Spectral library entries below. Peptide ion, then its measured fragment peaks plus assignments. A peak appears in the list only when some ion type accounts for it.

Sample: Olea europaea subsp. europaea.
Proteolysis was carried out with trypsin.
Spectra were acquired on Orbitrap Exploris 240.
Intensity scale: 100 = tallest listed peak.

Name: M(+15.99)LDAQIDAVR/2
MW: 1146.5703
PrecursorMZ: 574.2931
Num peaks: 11
158.093 28 y1-NH3
175.119 35 y1
233.132 76 a2
261.128 14 b2
345.224 21 y3
428.214 13 int(LDAQ)
460.249 22 y4
701.390 35 y6
772.427 58 y7
887.456 100 y8
1000.546 11 y9
Assignment confidence: 0.99